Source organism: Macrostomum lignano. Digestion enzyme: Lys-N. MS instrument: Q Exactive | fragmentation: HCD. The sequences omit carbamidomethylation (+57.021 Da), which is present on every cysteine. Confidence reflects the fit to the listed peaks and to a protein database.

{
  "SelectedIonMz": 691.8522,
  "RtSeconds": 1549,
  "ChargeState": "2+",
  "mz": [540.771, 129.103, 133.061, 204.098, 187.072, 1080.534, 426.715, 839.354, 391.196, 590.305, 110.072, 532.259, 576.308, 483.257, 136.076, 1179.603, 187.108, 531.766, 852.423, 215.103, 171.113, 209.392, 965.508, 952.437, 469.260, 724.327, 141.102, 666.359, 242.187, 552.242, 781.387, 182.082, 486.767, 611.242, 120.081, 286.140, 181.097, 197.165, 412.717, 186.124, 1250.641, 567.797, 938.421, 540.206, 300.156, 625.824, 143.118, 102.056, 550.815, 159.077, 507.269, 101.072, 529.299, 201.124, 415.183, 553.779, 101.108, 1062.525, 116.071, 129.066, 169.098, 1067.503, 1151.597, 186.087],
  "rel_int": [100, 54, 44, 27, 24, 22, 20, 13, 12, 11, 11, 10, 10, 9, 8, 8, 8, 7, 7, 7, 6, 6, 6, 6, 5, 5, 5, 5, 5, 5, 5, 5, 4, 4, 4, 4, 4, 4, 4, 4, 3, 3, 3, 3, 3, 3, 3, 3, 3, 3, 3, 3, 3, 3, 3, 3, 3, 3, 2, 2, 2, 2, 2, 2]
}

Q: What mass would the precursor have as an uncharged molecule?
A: Taking the proton mass 1.00728 off the m/z and then multiplying by 2 gives 1381.690 Da.

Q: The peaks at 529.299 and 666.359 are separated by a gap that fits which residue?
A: The distance between the peaks is 137.060, which fits the residue mass of histidine (H), 137.059.

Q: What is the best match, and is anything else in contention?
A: KLSAEHDALDVAN [99%]

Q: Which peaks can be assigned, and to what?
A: 133.061 y1, 204.098 y2, 242.187 b2, 529.299 b5, 666.359 b6, 781.387 b7, 391.196 b7^2, 852.423 b8, 426.715 b8^2, 965.508 b9, 483.257 b9^2, 1080.534 b10, 540.771 b10^2, 1179.603 b11, 590.305 b11^2, 1250.641 b12, 625.824 b12^2, 186.087 y2-H2O, 187.072 y2-NH3, 286.140 y3-NH3, 1062.525 b10-H2O, 531.766 b10-H2O^2, 532.259 b10-NH3^2, 101.108 a1, 143.118 internal VA-CO, 159.077 internal SA, 171.113 internal VA, 187.108 internal DV-CO, 201.124 internal LS, 215.103 internal DV, 300.156 internal DAL, 415.183 internal DALD, 102.056 imm E, 110.072 imm H

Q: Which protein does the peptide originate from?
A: Large ribosomal subunit protein uL23 N-terminal domain-containing protein (BOX15_Mlig001764g1, A0A267G6S2), residues 121 to 133; number of other genes with the same peptide: 2.

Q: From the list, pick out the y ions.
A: y1 and y2.

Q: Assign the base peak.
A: The signal at m/z 540.771 corresponds to b10^2, namely the first 10 residues (KLSAEHDALD), charge 2+.